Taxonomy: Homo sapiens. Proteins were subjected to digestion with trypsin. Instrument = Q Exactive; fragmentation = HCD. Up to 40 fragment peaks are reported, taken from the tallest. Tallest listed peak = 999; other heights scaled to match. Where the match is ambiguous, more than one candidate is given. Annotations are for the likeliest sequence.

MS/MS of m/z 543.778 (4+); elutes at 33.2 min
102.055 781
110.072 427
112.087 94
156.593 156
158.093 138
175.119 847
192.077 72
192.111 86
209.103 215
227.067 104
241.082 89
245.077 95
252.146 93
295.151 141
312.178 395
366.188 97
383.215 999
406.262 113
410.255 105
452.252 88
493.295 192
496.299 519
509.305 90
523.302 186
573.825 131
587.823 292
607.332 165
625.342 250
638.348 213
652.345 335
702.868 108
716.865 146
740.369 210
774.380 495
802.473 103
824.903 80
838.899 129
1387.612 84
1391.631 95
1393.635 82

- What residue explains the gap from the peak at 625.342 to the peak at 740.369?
  The peaks are 115.027 apart, matching aspartate (D) with residue mass 115.027.

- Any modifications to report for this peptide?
  Yes, list a TMTpro tag on the N-terminus.

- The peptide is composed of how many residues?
  Number of residues: 16.

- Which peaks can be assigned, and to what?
  102.055 -> immonium E | 110.072 -> immonium H | 112.087 -> immonium R-NH3 | 156.593 -> y2²⁺ | 158.093 -> y1-NH3 | 175.119 -> y1 | 192.111 -> y3²⁺ | 209.103 -> AH internal | 227.067 -> ED-H2O internal | 245.077 -> ED internal | 295.151 -> y2-NH3 | 312.178 -> y2 | 366.188 -> y3-NH3 | 383.215 -> y3 | 406.262 -> b1 | 410.255 -> b5²⁺ | 493.295 -> b2 | 496.299 -> y4 | 523.302 -> b7²⁺ | 587.823 -> b8²⁺ | 607.332 -> y5-H2O | 625.342 -> y5 | 652.345 -> b9²⁺ | 716.865 -> b10²⁺ | 740.369 -> y6 | 774.380 -> b11²⁺ | 802.473 -> b5-NH3 | 838.899 -> b12²⁺

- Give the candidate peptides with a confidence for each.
  (tmtpro)-TSLGRPEEEEDELAHR, probability 0.99

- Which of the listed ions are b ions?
  b1, b2, b5, b7, b8, b9, b10, b11 and b12.

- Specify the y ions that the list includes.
  y1, y2, y3, y4, y5 and y6.